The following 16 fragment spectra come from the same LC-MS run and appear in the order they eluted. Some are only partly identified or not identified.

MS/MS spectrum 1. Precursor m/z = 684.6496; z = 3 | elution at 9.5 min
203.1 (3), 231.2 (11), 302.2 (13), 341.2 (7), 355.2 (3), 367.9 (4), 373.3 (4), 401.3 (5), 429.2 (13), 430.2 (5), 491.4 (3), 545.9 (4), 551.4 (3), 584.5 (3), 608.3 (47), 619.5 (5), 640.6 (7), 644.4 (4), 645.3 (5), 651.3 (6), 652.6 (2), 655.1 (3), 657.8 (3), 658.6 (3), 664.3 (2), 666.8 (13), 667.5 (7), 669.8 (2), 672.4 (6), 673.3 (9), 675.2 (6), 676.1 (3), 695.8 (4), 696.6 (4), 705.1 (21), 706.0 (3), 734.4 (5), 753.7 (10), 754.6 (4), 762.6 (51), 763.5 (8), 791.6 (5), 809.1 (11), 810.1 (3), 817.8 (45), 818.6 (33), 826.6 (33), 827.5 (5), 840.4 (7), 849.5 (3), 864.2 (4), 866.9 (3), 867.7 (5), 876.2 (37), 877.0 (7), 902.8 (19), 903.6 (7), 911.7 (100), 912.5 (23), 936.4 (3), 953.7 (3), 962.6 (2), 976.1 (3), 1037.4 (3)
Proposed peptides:
#1 TEAVQN(deam)ENKTSDDKSQEK [70%]
#2 TEAVQNEN(deam)KTSDDKSQEK [25%]
Localization is not certain.
Fragment assignments under the best match:
- y4, 491.4
- y5, 619.5
- y6, 734.4
- y7, 849.5
- y8, 936.4
- y9, 1037.4
- y12^2, 705.1
- y13^2, 762.6
- y14^2, 826.6
- y15^2, 876.2
- y16^2, 911.7
- y16^3, 608.3
- y17^2, 976.1
- b2, 231.2
- b3, 302.2
- b4, 401.3
- b6, 644.4
- y13-H2O^2 or y13-NH3^2, 753.7
- y16-H2O^2 or y16-NH3^2, 902.8

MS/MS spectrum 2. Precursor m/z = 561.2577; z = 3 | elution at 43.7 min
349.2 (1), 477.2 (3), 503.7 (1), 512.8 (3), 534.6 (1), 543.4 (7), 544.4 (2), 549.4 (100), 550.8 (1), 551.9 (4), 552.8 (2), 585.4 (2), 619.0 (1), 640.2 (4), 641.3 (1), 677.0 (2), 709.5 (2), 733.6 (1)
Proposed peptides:
#1 ESLDRPDAGTYQC(pam)R [40%]
Fragment assignments:
- y3, 477.2
- y4, 640.2
- y4 M+1, 641.3

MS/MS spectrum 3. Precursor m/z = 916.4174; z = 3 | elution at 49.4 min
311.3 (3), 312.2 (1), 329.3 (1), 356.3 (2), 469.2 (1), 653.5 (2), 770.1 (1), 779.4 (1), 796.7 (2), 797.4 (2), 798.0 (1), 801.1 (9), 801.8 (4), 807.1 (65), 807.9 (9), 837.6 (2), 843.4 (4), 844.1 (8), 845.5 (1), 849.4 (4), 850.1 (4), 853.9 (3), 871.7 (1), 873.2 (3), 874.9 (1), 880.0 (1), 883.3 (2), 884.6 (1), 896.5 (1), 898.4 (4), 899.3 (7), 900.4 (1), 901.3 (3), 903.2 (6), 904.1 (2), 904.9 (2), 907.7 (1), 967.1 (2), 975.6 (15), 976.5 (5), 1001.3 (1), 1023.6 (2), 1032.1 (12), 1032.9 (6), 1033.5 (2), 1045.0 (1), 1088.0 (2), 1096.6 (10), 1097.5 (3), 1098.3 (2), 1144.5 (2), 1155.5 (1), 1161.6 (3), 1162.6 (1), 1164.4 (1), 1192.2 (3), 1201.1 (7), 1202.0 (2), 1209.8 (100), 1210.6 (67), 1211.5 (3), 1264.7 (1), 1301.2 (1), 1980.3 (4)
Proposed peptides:
#1 EAQPEELNENGTEETNNTEDKNKI picked at isotope +1 [90%]
Fragment assignments:
- y14^2, 796.7
- y15^2, 853.9
- y17^2, 975.6
- y18^2, 1032.1
- y19^2, 1096.6
- y21^2, 1209.8
- y21^3, 807.1
- y22^3, 849.4
- y23^3, 873.2
- y3-H2O, 356.3
- b3-H2O, 311.3
- y21-H2O^3 or y21-NH3^3, 801.1

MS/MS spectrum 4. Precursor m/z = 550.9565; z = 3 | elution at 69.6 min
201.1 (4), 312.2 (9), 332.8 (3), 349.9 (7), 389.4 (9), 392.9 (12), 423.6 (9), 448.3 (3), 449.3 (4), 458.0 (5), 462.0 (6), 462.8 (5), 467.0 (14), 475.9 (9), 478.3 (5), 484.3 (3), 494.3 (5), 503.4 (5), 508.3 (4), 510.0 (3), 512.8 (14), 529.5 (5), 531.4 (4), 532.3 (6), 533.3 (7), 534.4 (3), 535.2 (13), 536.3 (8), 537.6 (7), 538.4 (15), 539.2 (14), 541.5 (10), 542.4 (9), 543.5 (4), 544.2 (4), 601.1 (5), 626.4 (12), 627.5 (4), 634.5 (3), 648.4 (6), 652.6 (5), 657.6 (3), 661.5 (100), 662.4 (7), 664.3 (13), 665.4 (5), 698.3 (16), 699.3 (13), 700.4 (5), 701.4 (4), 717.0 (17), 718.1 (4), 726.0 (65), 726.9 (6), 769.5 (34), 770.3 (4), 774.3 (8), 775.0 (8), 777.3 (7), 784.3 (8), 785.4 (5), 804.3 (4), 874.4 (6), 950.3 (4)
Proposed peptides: unknown

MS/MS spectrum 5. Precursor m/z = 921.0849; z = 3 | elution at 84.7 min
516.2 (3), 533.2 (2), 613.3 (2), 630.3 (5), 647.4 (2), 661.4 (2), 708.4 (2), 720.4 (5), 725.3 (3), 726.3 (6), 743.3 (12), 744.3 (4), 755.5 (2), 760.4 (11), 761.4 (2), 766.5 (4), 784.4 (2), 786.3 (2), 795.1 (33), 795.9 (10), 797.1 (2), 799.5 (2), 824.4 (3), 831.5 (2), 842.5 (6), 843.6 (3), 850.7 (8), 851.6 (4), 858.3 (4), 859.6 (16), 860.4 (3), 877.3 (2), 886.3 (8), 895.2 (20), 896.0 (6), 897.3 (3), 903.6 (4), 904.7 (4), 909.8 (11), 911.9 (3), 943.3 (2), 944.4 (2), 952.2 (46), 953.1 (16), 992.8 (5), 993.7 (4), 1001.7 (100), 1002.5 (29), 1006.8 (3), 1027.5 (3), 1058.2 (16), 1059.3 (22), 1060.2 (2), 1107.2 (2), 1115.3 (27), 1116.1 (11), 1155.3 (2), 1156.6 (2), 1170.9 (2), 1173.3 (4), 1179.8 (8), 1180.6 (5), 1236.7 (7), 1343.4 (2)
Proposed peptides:
#1 SSDNENIVNAEPTEQEEDYHSIIK [90%]
Fragment assignments:
- y13^2, 795.1
- y15^2, 895.2
- y16^2, 952.2
- y18^2, 1058.2
- y19^2, 1115.3
- y20^2, 1179.8
- y21^2, 1236.7
- b5, 533.2
- b6, 647.4
- b5-NH3, 516.2
- b6-NH3, 630.3
- b10-NH3, 1027.5
- b7-NH3 or y6-NH3, 743.3
- b7 or y6, 760.4
- y14^2 or b8, 859.6
- y17^2 or b18^2, 1001.7

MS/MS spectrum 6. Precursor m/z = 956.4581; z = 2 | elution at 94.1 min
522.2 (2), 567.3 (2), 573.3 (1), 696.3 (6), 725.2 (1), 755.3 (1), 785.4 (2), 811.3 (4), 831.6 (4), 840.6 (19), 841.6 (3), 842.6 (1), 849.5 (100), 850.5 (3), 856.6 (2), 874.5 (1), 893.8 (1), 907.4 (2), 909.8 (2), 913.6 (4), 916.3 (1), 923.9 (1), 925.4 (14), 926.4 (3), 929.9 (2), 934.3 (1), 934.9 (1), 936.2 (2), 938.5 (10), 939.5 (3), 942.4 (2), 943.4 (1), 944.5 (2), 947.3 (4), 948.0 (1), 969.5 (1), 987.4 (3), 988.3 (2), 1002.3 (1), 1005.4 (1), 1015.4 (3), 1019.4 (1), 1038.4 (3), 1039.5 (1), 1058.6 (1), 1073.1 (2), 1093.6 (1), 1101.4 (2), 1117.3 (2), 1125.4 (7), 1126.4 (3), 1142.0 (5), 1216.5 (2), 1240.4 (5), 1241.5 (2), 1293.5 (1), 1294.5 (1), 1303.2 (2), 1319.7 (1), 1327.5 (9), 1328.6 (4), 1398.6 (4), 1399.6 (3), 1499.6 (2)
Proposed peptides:
#1 LTPTTASDSINDC(pam)SIFR [70%]
Fragment assignments:
- y4, 522.2
- y5, 696.3
- y6, 811.3
- y7, 925.4
- y8, 1038.4
- y9, 1125.4
- y10, 1240.4
- y11, 1327.5
- y12, 1398.6
- y13, 1499.6
- y15^2, 849.5
- b10, 987.4
- b12, 1216.5
- y15-H2O^2, 840.6
- b6-H2O, 567.3
- precursor-H2O^2, 947.3
- y7 M+1, 926.4
- b10 M+1, 988.3
- y8 M+1, 1039.5
- y9 M+1, 1126.4
- y10 M+1, 1241.5
- y11 M+1, 1328.6
- y12 M+1, 1399.6

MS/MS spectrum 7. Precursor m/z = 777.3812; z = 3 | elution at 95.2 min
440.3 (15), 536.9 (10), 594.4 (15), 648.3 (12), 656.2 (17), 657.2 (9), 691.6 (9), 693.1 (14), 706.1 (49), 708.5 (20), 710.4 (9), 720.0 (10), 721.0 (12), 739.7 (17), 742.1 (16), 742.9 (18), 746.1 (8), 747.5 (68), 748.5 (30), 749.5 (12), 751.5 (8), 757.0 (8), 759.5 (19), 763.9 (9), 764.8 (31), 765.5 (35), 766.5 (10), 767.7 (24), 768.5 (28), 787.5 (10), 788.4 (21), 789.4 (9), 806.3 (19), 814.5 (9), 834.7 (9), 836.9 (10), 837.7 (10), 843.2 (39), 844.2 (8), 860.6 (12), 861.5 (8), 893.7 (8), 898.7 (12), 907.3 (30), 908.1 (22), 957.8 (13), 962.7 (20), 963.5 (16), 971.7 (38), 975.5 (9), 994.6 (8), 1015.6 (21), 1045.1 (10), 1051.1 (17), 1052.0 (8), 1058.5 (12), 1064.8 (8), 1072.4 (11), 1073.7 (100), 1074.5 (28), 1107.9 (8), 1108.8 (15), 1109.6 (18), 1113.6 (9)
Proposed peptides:
#1 IAGFQEGVIVEN(deam)GTHEQLMEK [98%]
Fragment assignments:
- y5, 648.3
- y8, 1015.6
- y9, 1072.4
- y10^2, 594.4
- y12^2, 708.5
- y13^2, 764.8
- y14^2, 814.5
- y15^2, 843.2
- y16^2, 907.3
- y17^2, 971.7
- y18^2, 1045.1
- y19^2, 1073.7
- b18^2 or y17-H2O^2, 962.7

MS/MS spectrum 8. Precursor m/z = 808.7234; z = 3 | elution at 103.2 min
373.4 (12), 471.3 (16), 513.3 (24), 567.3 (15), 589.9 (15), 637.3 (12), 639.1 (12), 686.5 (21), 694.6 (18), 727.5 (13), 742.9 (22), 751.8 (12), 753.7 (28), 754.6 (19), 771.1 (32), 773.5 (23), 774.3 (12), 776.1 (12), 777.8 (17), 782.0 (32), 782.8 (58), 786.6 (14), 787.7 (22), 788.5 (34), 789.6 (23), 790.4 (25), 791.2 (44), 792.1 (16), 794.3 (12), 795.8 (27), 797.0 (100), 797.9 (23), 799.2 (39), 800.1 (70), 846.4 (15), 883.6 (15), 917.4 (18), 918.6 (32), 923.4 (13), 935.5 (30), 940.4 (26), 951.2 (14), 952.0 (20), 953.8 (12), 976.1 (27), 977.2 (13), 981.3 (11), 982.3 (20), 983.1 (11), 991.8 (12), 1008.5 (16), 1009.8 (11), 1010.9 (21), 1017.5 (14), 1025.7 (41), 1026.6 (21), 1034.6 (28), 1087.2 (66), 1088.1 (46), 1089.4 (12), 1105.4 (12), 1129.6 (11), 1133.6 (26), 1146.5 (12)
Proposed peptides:
#1 DHHNAQFTNIVDIAC(cam)VDVPTR picked at isotope +2 [90%]
Fragment assignments:
- y3, 373.4
- y6, 686.5
- y7, 846.4
- y8, 917.4
- b10^2, 589.9
- b13^2, 753.7
- b16^2, 918.6
- b17^2, 976.1
- b18^2, 1025.7
- b8 or y17-H2O^2, 951.2

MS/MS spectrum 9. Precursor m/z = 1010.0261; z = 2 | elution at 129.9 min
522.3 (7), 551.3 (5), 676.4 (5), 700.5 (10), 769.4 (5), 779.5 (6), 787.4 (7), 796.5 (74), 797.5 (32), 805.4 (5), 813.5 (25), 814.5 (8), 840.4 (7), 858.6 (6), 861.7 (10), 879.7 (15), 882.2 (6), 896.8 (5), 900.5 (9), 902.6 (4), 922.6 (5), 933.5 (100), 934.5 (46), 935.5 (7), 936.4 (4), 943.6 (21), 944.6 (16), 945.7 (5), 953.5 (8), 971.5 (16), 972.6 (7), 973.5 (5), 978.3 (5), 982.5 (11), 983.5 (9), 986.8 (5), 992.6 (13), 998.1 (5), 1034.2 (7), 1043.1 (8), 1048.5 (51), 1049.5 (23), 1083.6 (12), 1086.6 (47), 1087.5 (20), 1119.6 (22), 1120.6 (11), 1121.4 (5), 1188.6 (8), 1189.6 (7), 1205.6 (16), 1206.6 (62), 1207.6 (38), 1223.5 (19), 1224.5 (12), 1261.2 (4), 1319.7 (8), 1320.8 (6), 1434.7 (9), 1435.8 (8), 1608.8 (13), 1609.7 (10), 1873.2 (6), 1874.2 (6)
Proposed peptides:
#1 LLAIC(pam)DISADPGGSIEFVK [70%]
Fragment assignments:
- y4, 522.3
- y7, 779.5
- y9, 933.5
- y10, 1048.5
- y11, 1119.6
- y12, 1206.6
- y13, 1319.7
- y14, 1434.7
- y15, 1608.8
- y16^2, 861.7
- b6, 700.5
- b7, 813.5
- b8, 900.5
- b9, 971.5
- b10, 1086.6
- y11-H2O^2, 551.3
- y12-H2O, 1188.6
- a9, 943.6
- b9-H2O or y18^2, 953.5
- b7 M+1, 814.5
- y9 M+1, 934.5
- b9 M+1, 972.6
- y10 M+1, 1049.5
- b10 M+1, 1087.5
- y11 M+1, 1120.6
- y12 M+1, 1207.6
- y13 M+1, 1320.8
- y14 M+1, 1435.8
- y15 M+1, 1609.7

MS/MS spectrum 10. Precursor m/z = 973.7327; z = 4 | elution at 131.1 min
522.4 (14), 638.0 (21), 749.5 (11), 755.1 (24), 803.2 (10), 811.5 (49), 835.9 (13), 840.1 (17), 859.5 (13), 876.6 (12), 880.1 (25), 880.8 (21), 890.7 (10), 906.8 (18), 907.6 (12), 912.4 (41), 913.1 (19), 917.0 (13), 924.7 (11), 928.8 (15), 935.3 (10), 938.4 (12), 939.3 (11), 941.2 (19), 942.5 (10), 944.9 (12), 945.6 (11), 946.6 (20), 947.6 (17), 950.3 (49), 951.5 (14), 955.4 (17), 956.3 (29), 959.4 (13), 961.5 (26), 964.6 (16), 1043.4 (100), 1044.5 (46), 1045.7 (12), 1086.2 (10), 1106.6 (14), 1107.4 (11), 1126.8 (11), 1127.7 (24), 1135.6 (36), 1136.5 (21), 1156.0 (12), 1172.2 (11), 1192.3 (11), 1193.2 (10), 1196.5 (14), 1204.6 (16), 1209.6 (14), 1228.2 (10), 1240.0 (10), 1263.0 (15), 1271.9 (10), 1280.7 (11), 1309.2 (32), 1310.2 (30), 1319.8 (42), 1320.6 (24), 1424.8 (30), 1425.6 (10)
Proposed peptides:
#1 NLHVIGDPTNNVYALGDC(cam)ADIRDNPLPC(cam)IAQVAER picked at isotope +1 [95%]
Fragment assignments:
- y8, 946.6
- y9, 1043.4
- y15^2, 876.6
- y20^2, 1135.6
- y21^2, 1192.3
- y23^2, 1309.2
- b7, 749.5
- b12^2, 638.0
- b14^2, 755.1
- b15^2, 811.5
- b16^2, 840.1
- b24^2, 1319.8
- b25^3, 912.4
- b26^2, 1424.8
- b26^3, 950.3
- y9^2 or b10-H2O^2, 522.4
- y9 M+1, 1044.5

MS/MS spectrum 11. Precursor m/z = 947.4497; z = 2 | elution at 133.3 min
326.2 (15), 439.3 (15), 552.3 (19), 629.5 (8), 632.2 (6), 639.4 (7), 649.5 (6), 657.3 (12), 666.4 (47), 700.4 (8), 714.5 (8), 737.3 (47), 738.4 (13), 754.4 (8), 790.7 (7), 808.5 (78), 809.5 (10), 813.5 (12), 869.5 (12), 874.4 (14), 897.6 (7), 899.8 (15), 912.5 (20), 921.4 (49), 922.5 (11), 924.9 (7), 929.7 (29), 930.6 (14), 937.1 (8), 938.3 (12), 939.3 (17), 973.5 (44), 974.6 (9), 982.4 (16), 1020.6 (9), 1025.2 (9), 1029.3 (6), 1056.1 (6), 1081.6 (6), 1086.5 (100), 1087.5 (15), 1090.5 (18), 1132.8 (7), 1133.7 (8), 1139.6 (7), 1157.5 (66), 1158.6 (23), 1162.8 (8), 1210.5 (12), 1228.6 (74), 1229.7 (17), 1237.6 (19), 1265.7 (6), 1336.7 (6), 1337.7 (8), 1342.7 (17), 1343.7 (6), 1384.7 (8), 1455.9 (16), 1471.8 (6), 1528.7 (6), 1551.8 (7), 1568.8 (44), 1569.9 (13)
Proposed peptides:
#1 HDLGSFGC(cam)VLAANLIC(triox)R [85%]
Fragment assignments:
- y2, 326.2
- y3, 439.3
- y4, 552.3
- y5, 666.4
- y6, 737.3
- y7, 808.5
- y8, 921.4
- y9, 1020.6
- y11, 1237.6
- y12, 1384.7
- y13, 1471.8
- y14, 1528.7
- b6, 657.3
- b7, 714.5
- b8, 874.4
- b9, 973.5
- b10, 1086.5
- b11, 1157.5
- b12, 1228.6
- b13, 1342.7
- b14, 1455.9
- b15, 1568.8
- y5-NH3, 649.5
- b6-H2O, 639.4
- b11-H2O, 1139.6
- b12-H2O, 1210.5
- b15-NH3, 1551.8
- precursor-H2O^2, 938.3
- y6 M+1, 738.4
- y7 M+1, 809.5
- y8 M+1, 922.5
- b9 M+1, 974.6
- b10 M+1, 1087.5
- b11 M+1, 1158.6
- b12 M+1, 1229.7
- b13 M+1, 1343.7
- b15 M+1, 1569.9

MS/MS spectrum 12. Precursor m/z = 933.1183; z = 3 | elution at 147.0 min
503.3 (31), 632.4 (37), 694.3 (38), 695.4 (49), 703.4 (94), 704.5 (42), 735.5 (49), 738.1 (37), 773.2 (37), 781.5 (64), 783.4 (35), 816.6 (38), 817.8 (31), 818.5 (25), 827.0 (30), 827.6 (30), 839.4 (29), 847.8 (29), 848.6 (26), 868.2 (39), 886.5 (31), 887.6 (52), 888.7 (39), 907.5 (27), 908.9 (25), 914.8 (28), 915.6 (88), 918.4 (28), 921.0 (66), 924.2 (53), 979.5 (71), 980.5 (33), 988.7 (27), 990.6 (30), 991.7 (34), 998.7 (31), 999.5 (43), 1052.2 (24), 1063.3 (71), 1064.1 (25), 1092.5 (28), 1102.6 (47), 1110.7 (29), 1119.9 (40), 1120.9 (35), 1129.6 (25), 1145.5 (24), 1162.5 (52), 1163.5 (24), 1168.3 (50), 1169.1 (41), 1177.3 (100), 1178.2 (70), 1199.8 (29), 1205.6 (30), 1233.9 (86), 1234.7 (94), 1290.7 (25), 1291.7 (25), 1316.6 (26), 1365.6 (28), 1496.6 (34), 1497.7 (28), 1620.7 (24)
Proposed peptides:
#1 GSSVLDLENFFLDKEGTYSGQQAYK picked at isotope +1 [99%]
Fragment assignments:
- y6, 694.3
- y7, 781.5
- y10, 1102.6
- y13^2, 738.1
- y15^2, 868.2
- y17^2, 998.7
- y18^2, 1063.3
- y19^2, 1119.9
- y20^2, 1177.3
- y21^2, 1233.9
- b9, 915.6
- b15^2, 847.8
- b19^2, 1052.2
- y19-H2O^2, 1110.7
- b22-H2O^2, 1199.8
- b24-H2O^2, 1316.6
- b14^2 or b8-H2O, 783.4
- b15-H2O^2 or b15-NH3^2, 839.4
- b17-H2O^2 or b17-NH3^2, 918.4

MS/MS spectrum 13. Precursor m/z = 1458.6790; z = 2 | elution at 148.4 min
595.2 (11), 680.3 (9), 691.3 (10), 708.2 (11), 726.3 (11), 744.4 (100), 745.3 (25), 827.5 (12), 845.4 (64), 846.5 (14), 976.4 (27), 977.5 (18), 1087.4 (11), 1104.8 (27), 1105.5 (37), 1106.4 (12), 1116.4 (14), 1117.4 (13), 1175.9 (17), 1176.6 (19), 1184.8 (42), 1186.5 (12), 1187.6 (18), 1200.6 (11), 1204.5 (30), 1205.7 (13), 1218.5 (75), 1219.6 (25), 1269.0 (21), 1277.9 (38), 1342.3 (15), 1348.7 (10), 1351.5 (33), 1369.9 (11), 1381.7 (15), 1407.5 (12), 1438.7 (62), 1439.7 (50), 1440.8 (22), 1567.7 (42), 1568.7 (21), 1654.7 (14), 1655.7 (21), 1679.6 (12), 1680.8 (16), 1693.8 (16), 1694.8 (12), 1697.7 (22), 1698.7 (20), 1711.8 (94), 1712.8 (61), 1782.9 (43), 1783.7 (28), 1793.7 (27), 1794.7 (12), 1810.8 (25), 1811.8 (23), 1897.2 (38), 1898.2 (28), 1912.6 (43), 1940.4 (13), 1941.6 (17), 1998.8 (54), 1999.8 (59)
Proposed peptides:
#1 TLFWC(cam)PITNAGSEGYLEMTPEEELK picked at isotope +1 [80%]
#2 TLFWC(cam)PITN(deam)AGSEGYLEMTPEEELK [15%]
Deamidation and a 13C precursor both add about 1 Da.
Fragment assignments under the best match:
- y6, 744.4
- y7, 845.4
- y8, 976.4
- y9, 1105.5
- y10, 1218.5
- y11, 1381.7
- y12, 1438.7
- y13, 1567.7
- y14, 1654.7
- y15, 1711.8
- y16, 1782.9
- y21^2, 1184.8
- y22^2, 1277.9
- y23^2, 1351.5
- b5, 708.2
- b10, 1204.5
- b12, 1348.7
- b15, 1697.7
- b16, 1810.8
- y6-H2O, 726.3
- y7-H2O, 827.5
- y9-H2O, 1087.4
- y10-H2O, 1200.6
- y15-H2O, 1693.8
- b5-NH3, 691.3
- b9-NH3, 1116.4
- b10-H2O, 1186.5
- b10-NH3, 1187.6
- b15-NH3, 1680.8
- a5, 680.3
- a10, 1176.6
- y6 M+1, 745.3
- y7 M+1, 846.5
- y8 M+1, 977.5
- y9 M+1, 1106.4
- b10 M+1, 1205.7
- y10 M+1, 1219.6
- y12 M+1, 1439.7
- y13 M+1, 1568.7
- b15 M+1, 1698.7
- y15 M+1, 1712.8
- y16 M+1, 1783.7
- b16 M+1, 1811.8

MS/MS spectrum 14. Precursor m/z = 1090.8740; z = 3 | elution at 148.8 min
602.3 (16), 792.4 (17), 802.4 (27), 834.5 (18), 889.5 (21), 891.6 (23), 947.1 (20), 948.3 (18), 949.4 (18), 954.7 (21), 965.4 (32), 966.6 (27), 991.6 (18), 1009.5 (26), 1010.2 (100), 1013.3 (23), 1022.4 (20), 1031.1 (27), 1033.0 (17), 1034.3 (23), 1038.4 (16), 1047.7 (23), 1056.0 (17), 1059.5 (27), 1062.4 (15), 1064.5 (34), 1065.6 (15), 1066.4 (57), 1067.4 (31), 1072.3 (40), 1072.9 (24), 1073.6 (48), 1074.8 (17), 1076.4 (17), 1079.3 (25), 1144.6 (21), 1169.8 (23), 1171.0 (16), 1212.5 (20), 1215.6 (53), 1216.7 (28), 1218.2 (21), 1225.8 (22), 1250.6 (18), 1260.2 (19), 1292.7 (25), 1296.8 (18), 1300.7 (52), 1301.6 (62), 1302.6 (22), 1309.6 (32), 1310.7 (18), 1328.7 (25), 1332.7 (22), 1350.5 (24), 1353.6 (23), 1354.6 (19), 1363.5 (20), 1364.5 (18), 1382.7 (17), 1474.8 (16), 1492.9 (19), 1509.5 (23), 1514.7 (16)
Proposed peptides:
#1 GVVTVDVPLQELEIN(deam)QC(cam)YQSYNIQNAFK [15%]
#2 GVVTVDVPLQELEINQC(cam)YQSYNIQNAFK picked at isotope +1 [15%]
#3 VKRHSMDYHAEVEIHEGDDGGIVLDIHAK [5%]
Fragment assignments under the best match:
- y7, 834.5
- y10, 1212.5
- y21^2, 1301.6
- b12, 1250.6
- b14, 1492.9
- b23^2, 1332.7
- b10-NH3, 991.6

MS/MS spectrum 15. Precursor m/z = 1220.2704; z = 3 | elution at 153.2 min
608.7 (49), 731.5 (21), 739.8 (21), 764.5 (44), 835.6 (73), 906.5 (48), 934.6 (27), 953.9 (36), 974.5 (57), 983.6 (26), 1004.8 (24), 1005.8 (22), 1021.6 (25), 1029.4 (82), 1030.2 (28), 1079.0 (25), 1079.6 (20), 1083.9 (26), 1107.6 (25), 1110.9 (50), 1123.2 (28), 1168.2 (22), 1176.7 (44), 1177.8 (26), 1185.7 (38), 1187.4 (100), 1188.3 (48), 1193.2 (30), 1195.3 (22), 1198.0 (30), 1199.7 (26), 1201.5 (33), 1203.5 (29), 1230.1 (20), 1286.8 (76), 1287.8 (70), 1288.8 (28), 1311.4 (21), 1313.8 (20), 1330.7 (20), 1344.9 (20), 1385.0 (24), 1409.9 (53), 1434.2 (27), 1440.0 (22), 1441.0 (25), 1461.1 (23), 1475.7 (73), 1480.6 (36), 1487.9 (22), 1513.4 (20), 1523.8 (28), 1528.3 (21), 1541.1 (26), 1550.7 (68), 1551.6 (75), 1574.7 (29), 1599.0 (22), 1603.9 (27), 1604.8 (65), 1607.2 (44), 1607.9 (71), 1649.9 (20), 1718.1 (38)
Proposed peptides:
#1 LFDAIPSPYDNQIQAENANN(deam)GVAPPDLSYVVLGR [25%]
#2 LFDAIPSPYDN(deam)QIQAENANNGVAPPDLSYVVLGR [20%]
#3 LFDAIPSPYDNQ(deam)IQAENANNGVAPPDLSYVVLGR [10%]
#4 LFDAIPSPYDNQIQAEN(deam)ANNGVAPPDLSYVVLGR [5%]
Localization is not certain.
Fragment assignments under the best match:
- y8, 906.5
- y9, 1021.6
- y12, 1286.8
- y20^2, 1029.4
- y26^2, 1409.9
- y29^2, 1550.7
- y30^2, 1607.2
- b22^2, 1187.4
- b27^2, 1434.2
- a14, 1574.7
- y12 M+1, 1287.8

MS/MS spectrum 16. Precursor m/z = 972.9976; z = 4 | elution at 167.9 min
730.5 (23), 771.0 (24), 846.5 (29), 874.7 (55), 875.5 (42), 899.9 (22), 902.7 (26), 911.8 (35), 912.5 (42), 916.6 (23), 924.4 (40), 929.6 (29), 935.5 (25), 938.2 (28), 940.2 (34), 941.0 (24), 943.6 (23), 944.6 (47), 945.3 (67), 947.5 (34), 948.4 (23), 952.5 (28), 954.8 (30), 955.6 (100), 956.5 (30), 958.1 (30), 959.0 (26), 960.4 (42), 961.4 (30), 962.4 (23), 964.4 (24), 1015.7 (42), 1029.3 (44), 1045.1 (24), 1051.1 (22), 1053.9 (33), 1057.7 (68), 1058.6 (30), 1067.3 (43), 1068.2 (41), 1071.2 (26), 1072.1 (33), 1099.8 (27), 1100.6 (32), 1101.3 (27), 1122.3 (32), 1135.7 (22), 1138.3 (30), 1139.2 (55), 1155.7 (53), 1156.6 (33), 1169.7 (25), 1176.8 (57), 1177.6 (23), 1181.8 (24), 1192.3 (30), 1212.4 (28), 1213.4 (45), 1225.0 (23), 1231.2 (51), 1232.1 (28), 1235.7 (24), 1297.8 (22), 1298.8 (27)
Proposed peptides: no peptide assigned

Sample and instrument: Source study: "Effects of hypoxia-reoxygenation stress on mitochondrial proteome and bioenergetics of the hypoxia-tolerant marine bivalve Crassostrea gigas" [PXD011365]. Sample from Magallana gigas. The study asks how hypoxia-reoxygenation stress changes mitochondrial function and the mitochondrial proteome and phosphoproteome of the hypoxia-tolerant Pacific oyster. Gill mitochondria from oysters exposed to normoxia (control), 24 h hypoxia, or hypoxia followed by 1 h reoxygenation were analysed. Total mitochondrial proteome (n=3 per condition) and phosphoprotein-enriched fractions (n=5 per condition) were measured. Sample details: material: gill mitochondria; extract: phosphoprotein-enriched mitochondrial proteins. The digesting enzyme was trypsin. Fragment ions were generated by CID. The fragment scans are low resolution (about ±0.5 m/z).